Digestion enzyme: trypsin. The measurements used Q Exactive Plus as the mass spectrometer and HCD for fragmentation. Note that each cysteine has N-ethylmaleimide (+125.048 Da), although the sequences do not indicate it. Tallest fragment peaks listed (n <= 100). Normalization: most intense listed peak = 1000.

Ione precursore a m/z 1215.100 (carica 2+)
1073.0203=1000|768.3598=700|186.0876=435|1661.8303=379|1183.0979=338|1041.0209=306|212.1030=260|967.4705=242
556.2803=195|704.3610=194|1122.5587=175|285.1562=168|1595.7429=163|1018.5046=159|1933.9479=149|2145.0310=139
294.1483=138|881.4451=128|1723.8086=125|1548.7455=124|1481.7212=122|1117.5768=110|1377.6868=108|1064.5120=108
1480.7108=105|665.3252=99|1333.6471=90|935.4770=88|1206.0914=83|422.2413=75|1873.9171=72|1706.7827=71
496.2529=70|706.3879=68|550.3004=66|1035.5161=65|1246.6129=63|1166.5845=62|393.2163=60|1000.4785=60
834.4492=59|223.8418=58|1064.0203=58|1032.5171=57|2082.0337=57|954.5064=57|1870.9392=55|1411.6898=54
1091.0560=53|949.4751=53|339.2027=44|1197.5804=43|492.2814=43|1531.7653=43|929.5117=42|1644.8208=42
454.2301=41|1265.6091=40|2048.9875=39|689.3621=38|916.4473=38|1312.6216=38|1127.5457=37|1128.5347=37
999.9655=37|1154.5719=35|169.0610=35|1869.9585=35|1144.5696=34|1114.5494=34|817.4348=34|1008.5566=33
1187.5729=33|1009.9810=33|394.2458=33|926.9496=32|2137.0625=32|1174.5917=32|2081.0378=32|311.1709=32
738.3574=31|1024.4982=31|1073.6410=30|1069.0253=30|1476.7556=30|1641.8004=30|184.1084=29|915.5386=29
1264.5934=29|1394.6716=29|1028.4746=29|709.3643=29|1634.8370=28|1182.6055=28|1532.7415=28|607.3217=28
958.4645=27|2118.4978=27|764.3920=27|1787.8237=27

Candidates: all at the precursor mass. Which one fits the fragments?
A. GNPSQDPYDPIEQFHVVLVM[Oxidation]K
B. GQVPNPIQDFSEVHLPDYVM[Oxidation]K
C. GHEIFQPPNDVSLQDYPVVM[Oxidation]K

Candidate B.

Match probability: 99%
Annotated peaks: 169.0610 -> b2-NH3, 184.1084 -> internal PN-CO, 186.0876 -> b2, 212.1030 -> internal PN, 285.1562 -> b3, 294.1483 -> y2, 311.1709 -> internal VPN, 339.2027 -> internal PIQ, 393.2163 -> y3, 422.2413 -> internal PNPI, 454.2301 -> internal PIQD, 492.2814 -> y4-CH4SO, 496.2529 -> b5, 550.3004 -> internal PNPIQ, 556.2803 -> y4, 665.3252 -> internal PNPIQD, 689.3621 -> b7-NH3, 704.3610 -> y6-CH4SO, 706.3879 -> b7, 768.3598 -> y6, 834.4492 -> b8, 881.4451 -> y7, 935.4770 -> y16-CH4SO(2+), 949.4751 -> b9, 954.5064 -> y8-CH4SO, 958.4645 -> y16-H2O(2+), 967.4705 -> y16(2+), 1009.9810 -> b18-H2O(2+), 1018.5046 -> y8, 1024.4982 -> y17(2+), 1041.0209 -> y18-CH4SO(2+), 1064.0203 -> y18-H2O(2+), 1064.5120 -> y18-NH3(2+), 1073.0203 -> y18(2+), 1117.5768 -> y9, 1122.5587 -> y19(2+), 1183.0979 -> prec-CH4SO(2+), 1206.0914 -> prec-H2O(2+), 1246.6129 -> y10, 1312.6216 -> b12, 1333.6471 -> y11, 1394.6716 -> b13-NH3, 1411.6898 -> b13, 1480.7108 -> y12, 1481.7212 -> y12 isotope, 1548.7455 -> b14, 1595.7429 -> y13, 1661.8303 -> b15, 1706.7827 -> y14-NH3, 1723.8086 -> y14, 1873.9171 -> b17, 1933.9479 -> y16, 2081.0378 -> y18-CH4SO, 2082.0337 -> y18-CH4SO isotope, 2145.0310 -> y18